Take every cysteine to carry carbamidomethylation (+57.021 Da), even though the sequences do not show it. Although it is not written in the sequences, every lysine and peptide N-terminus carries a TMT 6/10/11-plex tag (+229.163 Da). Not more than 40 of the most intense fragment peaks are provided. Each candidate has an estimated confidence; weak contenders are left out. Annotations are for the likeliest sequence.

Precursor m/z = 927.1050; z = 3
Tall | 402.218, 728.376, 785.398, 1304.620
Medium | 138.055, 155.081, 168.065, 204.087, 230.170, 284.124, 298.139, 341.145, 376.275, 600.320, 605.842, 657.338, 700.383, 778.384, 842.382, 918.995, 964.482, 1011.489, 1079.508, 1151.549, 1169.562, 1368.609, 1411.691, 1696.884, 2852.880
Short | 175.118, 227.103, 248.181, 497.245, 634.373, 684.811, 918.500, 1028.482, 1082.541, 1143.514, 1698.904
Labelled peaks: y1 at 175.118; y7 at 842.382; y9 at 1028.482; y10 at 1143.514; y13 at 1368.609; y13(2+) at 684.811; b2 at 402.218; b4 at 600.320; b5 at 657.338; b6 at 728.376; b7 at 785.398; b9 at 1011.489; b10 at 1082.541; b11 at 1169.562; b13 at 1411.691; y7-CH4SO at 778.384; y9-CH4SO at 964.482; y10-CH4SO at 1079.508; y13-CH4SO at 1304.620; b11-H2O at 1151.549; a6 at 700.383; int(GP) at 155.081; int(PE) at 227.103; int(GPE) at 284.124; int(PEA) at 298.139; int(PGAD) at 341.145; cleaved tag at 230.170
Proposed peptide: GDPTGAGPEASLEPGADSVSM(ox)QAFSR (99%)
Mods: oxidation on M21 | Chemical formula: C113[13C]4H184N31[15N]O44S | Calculated mass: 2778.2969 Da | Mass error: -1.4 ppm | Intensity explained: 76% | Bonds covered: 13 of 25 | From protein: RNA-binding protein 10 (RBM10, P98175) | Position in protein: 473-498 | Species: Homo sapiens | Precursor neutral mass: 2778.293 Da

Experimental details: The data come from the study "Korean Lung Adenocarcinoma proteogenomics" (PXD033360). Organism(s): Homo sapiens. Experimental condition: material: lung tissue; clinical group: never-smoker lung adenocarcinoma without EGFR or ALK alteration; extract: tryptic peptides, high-pH reversed-phase fraction, global proteome; fraction: 10. Enzyme: trypsin. For these measurements the instrument was Q Exactive and fragmentation was done by HCD.